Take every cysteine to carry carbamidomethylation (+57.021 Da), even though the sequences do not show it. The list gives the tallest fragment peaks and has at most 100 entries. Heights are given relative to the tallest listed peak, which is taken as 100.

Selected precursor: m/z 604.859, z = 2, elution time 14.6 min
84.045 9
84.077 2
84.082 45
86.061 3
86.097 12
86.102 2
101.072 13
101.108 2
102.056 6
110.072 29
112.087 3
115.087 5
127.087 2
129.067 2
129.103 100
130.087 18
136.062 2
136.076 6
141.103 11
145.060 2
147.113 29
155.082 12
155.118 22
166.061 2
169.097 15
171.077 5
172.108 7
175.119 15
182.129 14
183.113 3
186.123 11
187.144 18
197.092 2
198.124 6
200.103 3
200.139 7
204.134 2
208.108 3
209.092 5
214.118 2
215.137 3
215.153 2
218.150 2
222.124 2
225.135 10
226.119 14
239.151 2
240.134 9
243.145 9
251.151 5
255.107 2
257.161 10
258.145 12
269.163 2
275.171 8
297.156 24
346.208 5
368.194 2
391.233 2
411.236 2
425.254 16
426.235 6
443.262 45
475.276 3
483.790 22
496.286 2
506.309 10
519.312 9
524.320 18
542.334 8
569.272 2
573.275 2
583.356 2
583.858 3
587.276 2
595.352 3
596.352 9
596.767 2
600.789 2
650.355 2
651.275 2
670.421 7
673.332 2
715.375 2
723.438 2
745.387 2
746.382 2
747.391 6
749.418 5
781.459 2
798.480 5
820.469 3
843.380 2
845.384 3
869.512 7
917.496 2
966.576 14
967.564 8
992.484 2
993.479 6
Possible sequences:
  [Carbamyl]-KAPAQKVPAQK - almost certain, 99%
Modified residues: carbamylation on the N-terminus
Chemical formula: C53H93N17O15
Protein match: Large ribosomal subunit protein eL14 (RPL14, P50914)
Measured neutral mass: 1207.703 Da
Residues the ladder does not order: none
Fragment matches: immonium Q-NH3 = 84.045 | immonium K-NH3 = 84.082 | immonium Q = 101.072 | immonium K = 101.108 | y1-H2O+ = 129.103 | y1-NH3+ = 130.087 | y1+ = 147.113 | b1+ = 172.108 | a2+ = 215.153 | b2-H2O+ = 225.135 | b2-NH3+ = 226.119 | int APA = 240.134 | b2+ = 243.145 | y2-H2O+ = 257.161 | y2-NH3+ = 258.145 | y2+ = 275.171 | int PAQ = 297.156 | y3+ = 346.208 | int APAQ = 368.194 | y7-NH3++ = 391.233 | b4+ = 411.236 | y4-H2O+ = 425.254 | y4-NH3+ = 426.235 | y4+ = 443.262 | y9-NH3++ = 475.276 | y9++ = 483.790 | y10++ = 519.312 | int PAQKV = 524.320 | y5+ = 542.334 | parent-NH3++ = 596.352 | b6-NH3+ = 650.355 | y6+ = 670.421 | y7-NH3+ = 781.459 | y7+ = 798.480 | y8+ = 869.512 | y9+ = 966.576

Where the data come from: The analysed material came from Homo sapiens. Sample conditions: material: lung tissue; clinical group: lung squamous cell carcinoma tumor; method: label-free LC-MS/MS, Q Exactive, basic reversed-phase fractionation; fraction: bRPLC fraction 06. Cleavage enzyme: trypsin. Fragmentation: HCD.